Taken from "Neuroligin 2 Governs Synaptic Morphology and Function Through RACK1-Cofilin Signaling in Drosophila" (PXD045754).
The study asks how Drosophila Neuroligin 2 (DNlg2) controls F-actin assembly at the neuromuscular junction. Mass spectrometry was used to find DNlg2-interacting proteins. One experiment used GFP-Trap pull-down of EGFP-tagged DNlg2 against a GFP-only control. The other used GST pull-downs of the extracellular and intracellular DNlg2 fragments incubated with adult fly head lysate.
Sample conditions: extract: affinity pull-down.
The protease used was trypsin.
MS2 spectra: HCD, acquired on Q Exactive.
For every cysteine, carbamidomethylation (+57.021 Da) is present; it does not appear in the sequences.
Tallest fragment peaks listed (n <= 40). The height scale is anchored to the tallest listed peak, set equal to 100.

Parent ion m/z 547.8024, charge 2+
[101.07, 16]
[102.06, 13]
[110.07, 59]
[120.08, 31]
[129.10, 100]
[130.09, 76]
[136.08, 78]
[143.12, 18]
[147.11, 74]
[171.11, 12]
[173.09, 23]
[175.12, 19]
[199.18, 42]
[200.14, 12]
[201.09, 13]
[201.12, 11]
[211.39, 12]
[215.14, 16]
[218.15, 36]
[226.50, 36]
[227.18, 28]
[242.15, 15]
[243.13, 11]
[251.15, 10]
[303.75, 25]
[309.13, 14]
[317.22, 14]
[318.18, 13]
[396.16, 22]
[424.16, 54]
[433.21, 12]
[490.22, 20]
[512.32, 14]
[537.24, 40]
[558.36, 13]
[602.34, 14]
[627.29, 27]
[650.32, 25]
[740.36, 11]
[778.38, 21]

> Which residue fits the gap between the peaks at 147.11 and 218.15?
Difference 71.04, in line with alanine (A) (residue mass 71.04).

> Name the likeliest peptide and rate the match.
DGNHILQVAK (prob. 99%)

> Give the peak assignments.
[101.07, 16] imm Q
[102.06, 13] unknown
[110.07, 59] imm H
[120.08, 31] unknown
[129.10, 100] y1-H2O
[130.09, 76] y1-NH3
[136.08, 78] unknown
[143.12, 18] unknown
[147.11, 74] y1
[171.11, 12] unknown
[173.09, 23] unknown
[175.12, 19] unknown
[199.18, 42] unknown
[200.14, 12] y2-H2O
[201.09, 13] unknown
[201.12, 11] y2-NH3
[211.39, 12] unknown
[215.14, 16] unknown
[218.15, 36] y2
[226.50, 36] unknown
[227.18, 28] unknown
[242.15, 15] unknown
[243.13, 11] unknown
[251.15, 10] unknown
[303.75, 25] unknown
[309.13, 14] int. GNH
[317.22, 14] y3
[318.18, 13] unknown
[396.16, 22] a4
[424.16, 54] b4
[433.21, 12] unknown
[490.22, 20] unknown
[512.32, 14] unknown
[537.24, 40] b5
[558.36, 13] y5
[602.34, 14] unknown
[627.29, 27] unknown
[650.32, 25] b6
[740.36, 11] unknown
[778.38, 21] b7

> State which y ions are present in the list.
y1, y2, y3 and y5.

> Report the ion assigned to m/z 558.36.
The peak at m/z 558.36 comes from y5, that is, the last 5 residues (LQVAK), charge 1+.

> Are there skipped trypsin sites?
Zero.